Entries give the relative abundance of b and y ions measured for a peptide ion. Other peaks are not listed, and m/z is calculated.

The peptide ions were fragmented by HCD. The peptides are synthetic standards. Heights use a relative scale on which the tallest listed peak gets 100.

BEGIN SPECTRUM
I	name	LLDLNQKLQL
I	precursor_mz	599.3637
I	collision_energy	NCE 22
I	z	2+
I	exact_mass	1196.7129
132.102 [9.0] [y1]
227.175 [47.0] [b2]
260.160 [26.0] [y2]
342.202 [39.0] [b3]
373.245 [5.0] [y3]
413.245 [1.0] [b7++]
428.766 [2.0] [y7++]
455.286 [13.0] [b4]
469.787 [6.0] [b8++]
486.280 [7.0] [y8++]
501.340 [12.0] [y4]
533.816 [100.0] [b9++]
542.822 [15.0] [y9++]
569.329 [7.0] [b5]
629.398 [14.0] [y5]
697.388 [10.0] [b6]
743.441 [39.0] [y6]
825.483 [9.0] [b7]
856.525 [16.0] [y7]
938.567 [39.0] [b8]
971.552 [81.0] [y8]
1066.625 [8.0] [b9]
1084.636 [5.0] [y9]
END SPECTRUM

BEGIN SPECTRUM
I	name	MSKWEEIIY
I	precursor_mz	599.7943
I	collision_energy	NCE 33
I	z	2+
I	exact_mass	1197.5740
182.081 [100.0] [y1]
219.080 [4.0] [b2]
295.165 [44.0] [y2]
347.175 [9.0] [b3]
396.173 [10.0] [b6++]
452.715 [5.0] [b7++]
533.254 [13.0] [b4]
534.274 [2.0] [y8++]
662.297 [13.0] [b5]
791.339 [62.0] [b6]
904.423 [75.0] [b7]
980.509 [1.0] [y7]
1017.507 [8.0] [b8]
1067.541 [2.0] [y8]
END SPECTRUM

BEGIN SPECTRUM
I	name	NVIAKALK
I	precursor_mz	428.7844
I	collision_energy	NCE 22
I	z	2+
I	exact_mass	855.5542
147.113 [5.0] [y1]
214.119 [43.0] [b2]
260.197 [1.0] [y2]
322.229 [5.0] [y6++]
327.203 [7.0] [b3]
331.234 [3.0] [y3]
371.763 [9.0] [y7++]
398.240 [1.0] [b4]
459.329 [3.0] [y4]
530.366 [22.0] [y5]
597.372 [2.0] [b6]
643.450 [100.0] [y6]
710.456 [4.0] [b7]
742.519 [2.0] [y7]
END SPECTRUM

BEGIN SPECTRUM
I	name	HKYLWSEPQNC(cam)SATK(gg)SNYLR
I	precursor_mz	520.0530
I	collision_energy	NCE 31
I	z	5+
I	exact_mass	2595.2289
175.119 [38.0] [y1]
266.161 [6.0] [b2]
288.203 [45.0] [y2]
332.514 [6.0] [y7+++]
364.698 [16.0] [b5++]
390.529 [7.0] [b9+++]
408.214 [11.0] [b6++]
429.224 [8.0] [b3]
447.743 [18.0] [y6++]
451.266 [40.0] [y3]
472.735 [59.0] [b7++]
481.887 [6.0] [b11+++]
498.267 [60.0] [y7++]
521.261 [38.0] [b8++]
533.786 [25.0] [y8++]
542.309 [10.0] [b4]
565.309 [37.0] [y4]
577.302 [28.0] [y9++]
585.291 [52.0] [b9++]
642.312 [30.0] [b10++]
652.341 [100.0] [y5]
657.317 [20.0] [y10++]
728.388 [19.0] [b5]
815.420 [7.0] [b6]
894.479 [24.0] [y6]
944.462 [39.0] [b7]
995.527 [15.0] [y7]
1066.564 [6.0] [y8]
END SPECTRUM

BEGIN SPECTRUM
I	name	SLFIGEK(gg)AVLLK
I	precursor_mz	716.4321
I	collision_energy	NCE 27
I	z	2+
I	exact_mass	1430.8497
147.113 [11.0] [y1]
201.123 [23.0] [b2]
260.197 [11.0] [y2]
348.192 [60.0] [b3]
373.281 [13.0] [y3]
461.276 [9.0] [b4]
472.349 [6.0] [y4]
486.298 [6.0] [y8++]
518.297 [2.0] [b5]
542.840 [22.0] [y9++]
616.374 [55.0] [y10++]
647.340 [1.0] [b6]
672.916 [2.0] [y11++]
785.524 [8.0] [y6]
889.478 [2.0] [b7]
914.567 [11.0] [y7]
960.515 [3.0] [b8]
971.588 [100.0] [y8]
1059.583 [6.0] [b9]
1084.672 [33.0] [y9]
1172.667 [6.0] [b10]
1231.741 [15.0] [y10]
1285.751 [5.0] [b11]
END SPECTRUM

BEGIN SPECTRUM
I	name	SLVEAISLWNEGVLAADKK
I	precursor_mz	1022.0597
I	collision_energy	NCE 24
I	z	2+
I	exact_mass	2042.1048
147.113 [11.0] [y1]
201.123 [17.0] [b2]
275.208 [33.0] [y2]
300.192 [16.0] [b3]
390.235 [14.0] [y3]
429.234 [9.0] [b4]
461.272 [25.0] [y4]
500.271 [60.0] [b5]
532.309 [23.0] [y5]
613.356 [30.0] [b6]
645.393 [23.0] [y6]
700.388 [17.0] [b7]
772.428 [9.0] [y14++]
801.483 [20.0] [y8]
807.946 [19.0] [y15++]
813.472 [10.0] [b8]
872.467 [17.0] [y16++]
922.002 [15.0] [y17++]
930.525 [13.0] [y9]
999.551 [16.0] [b9]
1044.568 [37.0] [y10]
1230.648 [83.0] [y11]
1242.636 [8.0] [b11]
1299.658 [5.0] [b12]
1343.732 [47.0] [y12]
1398.726 [9.0] [b13]
1430.764 [100.0] [y13]
1543.848 [30.0] [y14]
1614.885 [8.0] [y15]
1768.912 [7.0] [b17]
END SPECTRUM

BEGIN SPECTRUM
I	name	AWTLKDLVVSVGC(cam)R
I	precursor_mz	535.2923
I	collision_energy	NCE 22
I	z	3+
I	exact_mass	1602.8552
175.119 [1.0] [y1]
246.123 [6.0] [y4++]
258.124 [15.0] [b2]
289.639 [15.0] [y5++]
335.150 [4.0] [y2]
339.174 [35.0] [y6++]
359.171 [3.0] [b3]
388.708 [1.0] [y7++]
392.171 [71.0] [y3]
414.734 [6.0] [b7++]
464.269 [16.0] [b8++]
472.255 [2.0] [b4]
491.239 [31.0] [y4]
513.803 [11.0] [b9++]
557.319 [9.0] [b10++]
566.811 [3.0] [y10++]
578.271 [100.0] [y5]
600.350 [2.0] [b5]
623.353 [5.0] [y11++]
673.877 [42.0] [y12++]
677.340 [45.0] [y6]
715.377 [2.0] [b6]
776.408 [2.0] [y7]
828.461 [24.0] [b7]
927.530 [62.0] [b8]
1026.598 [11.0] [b9]
1113.630 [4.0] [b10]
END SPECTRUM

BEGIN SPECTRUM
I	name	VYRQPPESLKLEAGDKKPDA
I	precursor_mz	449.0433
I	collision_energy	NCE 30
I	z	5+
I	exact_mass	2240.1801
205.082 [13.6] [y2]
225.122 [1.5] [y6+++]
244.129 [9.1] [y7+++]
263.139 [4.5] [b2]
274.153 [6.1] [b4++]
279.666 [34.8] [y5++]
302.135 [80.3] [y3]
322.679 [39.4] [b5++]
337.179 [12.1] [y6++]
348.517 [7.6] [y10+++]
365.690 [36.4] [y7++]
371.206 [9.1] [b6++]
391.215 [10.6] [y11+++]
400.224 [3.0] [b10+++]
401.209 [84.9] [y8++]
419.240 [9.1] [b3]
428.910 [12.1] [y12+++]
430.230 [54.5] [y4]
435.727 [48.5] [b7++]
437.919 [9.1] [b11+++]
457.921 [27.3] [y13+++]
465.730 [40.9] [y9++]
479.243 [69.7] [b8++]
480.933 [15.1] [b12+++]
504.612 [6.1] [b13+++]
522.272 [100.0] [y10++]
533.286 [24.2] [y15+++]
535.785 [15.1] [b9++]
547.299 [22.7] [b4]
558.325 [36.4] [y5]
561.962 [16.7] [b15+++]
586.320 [47.0] [y11++]
599.833 [13.6] [b10++]
604.660 [3.0] [b16+++]
642.862 [10.6] [y12++]
644.352 [21.2] [b5]
647.358 [15.1] [b17+++]
656.375 [6.1] [b11++]
673.352 [10.6] [y6]
686.378 [31.8] [y13++]
730.373 [18.2] [y7]
750.899 [4.5] [y14++]
799.425 [4.5] [y15++]
801.410 [21.2] [y8]
930.453 [12.1] [y9]
957.479 [24.2] [b8]
1043.537 [7.6] [y10]
1070.563 [13.6] [b9]
1071.563 [7.6] [y19++]
END SPECTRUM

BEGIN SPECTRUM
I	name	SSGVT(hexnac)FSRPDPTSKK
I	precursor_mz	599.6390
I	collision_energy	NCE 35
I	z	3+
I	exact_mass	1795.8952
147.113 [16.0] [y1]
175.071 [7.0] [b2]
232.093 [21.0] [b3]
275.208 [15.0] [y2]
331.161 [9.0] [b4]
362.240 [15.0] [y3]
463.287 [4.0] [y4]
508.280 [1.0] [y9++]
560.340 [100.0] [y5]
581.814 [4.0] [y10++]
733.878 [6.0] [y11++]
772.420 [7.0] [y7]
928.521 [2.0] [y8]
1015.553 [7.0] [y9]
1162.621 [7.0] [y10]
END SPECTRUM

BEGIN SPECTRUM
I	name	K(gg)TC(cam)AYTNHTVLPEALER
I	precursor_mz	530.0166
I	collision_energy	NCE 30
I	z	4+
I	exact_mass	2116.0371
175.119 [24.0] [y1]
209.126 [3.0] [y3++]
244.645 [4.0] [y4++]
304.162 [28.0] [y2]
344.193 [8.0] [b2]
357.693 [70.0] [y6++]
417.246 [44.0] [y3]
488.283 [100.0] [y4]
504.223 [5.0] [b3]
545.740 [12.0] [b8++]
575.261 [10.0] [b4]
596.264 [44.0] [b9++]
617.325 [53.0] [y5]
645.798 [69.0] [b10++]
690.367 [4.0] [y12++]
702.340 [87.0] [b11++]
714.378 [67.0] [y6]
815.388 [7.0] [b13++]
827.462 [4.0] [y7]
1290.590 [3.0] [b10]
END SPECTRUM

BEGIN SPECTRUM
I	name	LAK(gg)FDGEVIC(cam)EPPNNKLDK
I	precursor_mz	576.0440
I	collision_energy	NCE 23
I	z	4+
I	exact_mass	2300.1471
147.113 [3.0] [y1]
185.128 [6.0] [b2]
262.140 [1.0] [y2]
345.184 [2.0] [b5++]
375.224 [1.0] [y3]
405.533 [10.0] [y10+++]
427.266 [4.0] [b3]
438.217 [12.0] [b7++]
443.227 [30.0] [y11+++]
463.259 [35.0] [y8++]
476.250 [10.0] [y12+++]
487.751 [12.0] [b8++]
519.264 [7.0] [y13+++]
527.780 [8.0] [y9++]
538.271 [3.0] [y14+++]
544.293 [4.0] [b9++]
574.335 [2.0] [b4]
607.795 [100.0] [y10++]
624.308 [2.0] [b10++]
625.637 [2.0] [y16+++]
664.337 [97.0] [y11++]
688.829 [2.0] [b11++]
689.362 [6.0] [b5]
706.349 [18.0] [y17+++]
713.872 [35.0] [y12++]
730.028 [13.0] [y18+++]
746.383 [6.0] [b6]
778.393 [8.0] [y13++]
806.904 [5.0] [y14++]
828.457 [3.0] [y7]
864.417 [2.0] [y15++]
875.426 [40.0] [b7]
925.510 [22.0] [y8]
937.951 [3.0] [y16++]
974.494 [31.0] [b8]
1054.553 [3.0] [y9]
1087.578 [3.0] [b9]
1214.583 [2.0] [y10]
END SPECTRUM

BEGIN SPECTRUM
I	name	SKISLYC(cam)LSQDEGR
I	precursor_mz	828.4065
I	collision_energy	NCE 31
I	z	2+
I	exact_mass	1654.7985
175.119 [7.0] [y1]
216.134 [71.0] [b2]
232.140 [16.0] [y2]
329.218 [44.0] [b3]
361.183 [26.0] [y3]
416.250 [19.0] [b4]
476.210 [9.0] [y4]
529.334 [21.0] [b5]
604.269 [9.0] [y5]
691.301 [36.0] [y6]
692.398 [12.0] [b6]
720.843 [2.0] [y12++]
784.891 [7.0] [y13++]
804.385 [24.0] [y7]
852.428 [8.0] [b7]
964.415 [71.0] [y8]
1127.479 [98.0] [y9]
1240.563 [35.0] [y10]
1295.630 [5.0] [b11]
1327.595 [100.0] [y11]
1440.679 [45.0] [y12]
END SPECTRUM